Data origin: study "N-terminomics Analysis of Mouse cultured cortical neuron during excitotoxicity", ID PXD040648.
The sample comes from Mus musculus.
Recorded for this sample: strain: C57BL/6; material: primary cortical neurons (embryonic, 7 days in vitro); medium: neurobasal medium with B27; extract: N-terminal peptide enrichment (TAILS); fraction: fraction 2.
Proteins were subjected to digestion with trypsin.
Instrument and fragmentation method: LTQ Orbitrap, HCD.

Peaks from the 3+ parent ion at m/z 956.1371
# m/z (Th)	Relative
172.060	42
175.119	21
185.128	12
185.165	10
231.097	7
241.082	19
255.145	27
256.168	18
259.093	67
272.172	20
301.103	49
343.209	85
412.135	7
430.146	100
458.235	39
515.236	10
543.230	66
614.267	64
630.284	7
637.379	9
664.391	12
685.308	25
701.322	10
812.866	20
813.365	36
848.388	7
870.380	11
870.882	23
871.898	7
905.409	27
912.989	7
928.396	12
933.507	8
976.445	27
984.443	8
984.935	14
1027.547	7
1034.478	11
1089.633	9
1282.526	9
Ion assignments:
- y1, 175.119
- y2, 272.172
- y8, 933.507
- y9, 1089.633
- y11^2, 637.379
- y18^2, 1027.547
- b7, 813.365
- y2-NH3, 255.145
- y16-NH3^2, 912.989
Best candidate: [+28.0313]-M[+15.9949]NGTLDHPDQPDLDAIK[+28.0313]MFVGQVPR (low)
Precursor neutral mass: 2865.389 Da